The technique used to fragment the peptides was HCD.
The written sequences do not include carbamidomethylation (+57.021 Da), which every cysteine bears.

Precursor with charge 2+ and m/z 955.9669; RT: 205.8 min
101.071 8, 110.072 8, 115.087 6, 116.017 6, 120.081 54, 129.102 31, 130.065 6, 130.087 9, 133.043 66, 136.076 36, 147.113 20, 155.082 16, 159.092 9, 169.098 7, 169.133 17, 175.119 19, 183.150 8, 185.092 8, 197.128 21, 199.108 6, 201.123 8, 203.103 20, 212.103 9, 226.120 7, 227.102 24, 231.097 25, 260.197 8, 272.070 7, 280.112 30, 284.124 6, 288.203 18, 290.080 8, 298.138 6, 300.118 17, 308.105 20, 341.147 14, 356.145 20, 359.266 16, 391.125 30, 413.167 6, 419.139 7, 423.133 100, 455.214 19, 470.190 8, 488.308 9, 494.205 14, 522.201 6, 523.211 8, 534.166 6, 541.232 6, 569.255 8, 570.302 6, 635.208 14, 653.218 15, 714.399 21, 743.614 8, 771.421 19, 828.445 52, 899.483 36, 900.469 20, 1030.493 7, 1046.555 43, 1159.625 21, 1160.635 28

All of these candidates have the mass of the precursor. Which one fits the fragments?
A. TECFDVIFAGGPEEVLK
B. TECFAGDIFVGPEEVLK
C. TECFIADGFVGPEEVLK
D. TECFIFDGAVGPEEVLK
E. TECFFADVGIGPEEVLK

Which one? A, TECFDVIFAGGPEEVLK.

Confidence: 0.99
Peak assignments: 147.11 y1; 260.20 y2; 359.27 y3; 488.31 y4; 714.40 y6; 771.42 y7; 828.45 y8; 899.48 y9; 1046.56 y10; 1159.63 y11; 231.10 b2; 391.13 b3; 653.22 b5; 129.10 y1-H2O; 130.09 y1-NH3; 635.21 b5-H2O; 203.10 a2; 212.10 internal-GGP; 284.12 internal-GPE; 341.15 internal-GGPE; 356.15 internal-PEE; 413.17 internal-GPEE; 423.13 internal-CFD; 455.21 internal-PEEV; 522.20 internal-CFDV; 120.08 imm(F); 133.04 imm(C(cam)); 1160.64 y11 M+1